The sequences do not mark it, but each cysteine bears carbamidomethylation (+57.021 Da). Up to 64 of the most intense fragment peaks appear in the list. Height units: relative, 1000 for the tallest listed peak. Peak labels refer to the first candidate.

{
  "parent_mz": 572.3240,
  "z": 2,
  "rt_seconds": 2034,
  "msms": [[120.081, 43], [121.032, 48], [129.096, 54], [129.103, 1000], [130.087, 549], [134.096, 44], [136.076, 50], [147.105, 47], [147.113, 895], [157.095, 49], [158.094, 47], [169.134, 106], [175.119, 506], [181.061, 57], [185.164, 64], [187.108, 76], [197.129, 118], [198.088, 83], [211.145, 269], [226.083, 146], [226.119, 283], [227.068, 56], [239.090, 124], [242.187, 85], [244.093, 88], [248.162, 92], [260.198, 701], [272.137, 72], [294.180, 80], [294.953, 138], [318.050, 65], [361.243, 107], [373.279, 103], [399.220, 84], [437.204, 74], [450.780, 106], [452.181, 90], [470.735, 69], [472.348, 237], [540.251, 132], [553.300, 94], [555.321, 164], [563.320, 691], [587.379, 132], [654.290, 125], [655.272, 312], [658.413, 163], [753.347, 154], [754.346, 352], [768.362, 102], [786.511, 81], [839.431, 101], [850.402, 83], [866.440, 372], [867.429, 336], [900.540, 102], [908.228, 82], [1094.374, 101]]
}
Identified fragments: {"y1-18": 129.103, "y1": 147.113, "y2": 260.198, "precursor-18^2": 563.320, "y1-17": 130.087, "b8-18": 866.440, "b7-17": 754.346, "b8-17": 867.429, "b6-17": 655.272, "y4": 472.348, "y6": 658.413, "b7-18": 753.347, "b2-18": 226.083, "y5": 587.379, "b5-17": 540.251, "b6-18": 654.290, "y8^2": 450.780, "y3": 373.279, "y8": 900.540, "b2": 244.093, "y2-18": 242.187, "y7": 786.511, "b2-17": 227.068}
Assignment: QDNKADVILK
Est. probability: 0.99
Mods: none
Calculated mass: 1142.6295 Da
Error: +3.4 ppm
Residues whose order the peaks leave open: Q1-D2

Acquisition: The specimen is from Homo sapiens. Ion dissociation was performed by HCD.